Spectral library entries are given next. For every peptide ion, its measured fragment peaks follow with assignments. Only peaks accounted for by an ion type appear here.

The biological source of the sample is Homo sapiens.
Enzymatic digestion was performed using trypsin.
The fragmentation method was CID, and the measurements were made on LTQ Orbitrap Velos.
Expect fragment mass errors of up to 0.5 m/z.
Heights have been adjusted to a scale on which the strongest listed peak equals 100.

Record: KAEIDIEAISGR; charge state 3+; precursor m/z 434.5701
(175.1) 26 = y1
(232.3) 18 = y2
(319.2) 88 = y3
(326.7) 83 = b6-H2O++
(400.6) 33 = b7++
(492.3) 70 = b9++
(503.4) 100 = y5
(504.4) 26 = y5 M+1
(535.9) 88 = b10++
ID confidence: 95%

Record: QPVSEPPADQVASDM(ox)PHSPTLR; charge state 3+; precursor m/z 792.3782
(573.5) 48 = y5
(807.6) 42 = y7
(917.8) 100 = y17++
(982.6) 26 = y18++
ID confidence: 99%

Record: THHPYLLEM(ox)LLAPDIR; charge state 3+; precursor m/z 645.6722
(288.1) 29 = y2
(500.5) 65 = y4
(501.6) 12 = y4 M+1
(570.0) 46 = b9++
(571.4) 75 = y5
(572.5) 20 = y5 M+1
(594.3) 11 = y10++
(612.3) 14 = y15+++
(626.6) 94 = b10++
(636.2) 7 = b5
(683.0) 95 = b11++
(684.5) 46 = y6
(685.6) 17 = y6 M+1
(718.5) 100 = b12++
(797.5) 15 = y7
(824.9) 19 = b14++
ID confidence: 99%

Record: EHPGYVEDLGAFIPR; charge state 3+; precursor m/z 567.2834
(272.1) 23 = y2
(385.2) 41 = y3
(520.8) 100 = b9++
(532.4) 98 = y4
(533.3) 29 = y4 M+1
(549.1) 45 = b10++
(585.1) 79 = b11++
(603.4) 37 = y5
(658.4) 45 = b12++
(660.4) 83 = y6
(661.4) 47 = y6 M+1
(715.2) 30 = b13++
(927.5) 22 = b8
ID confidence: 99%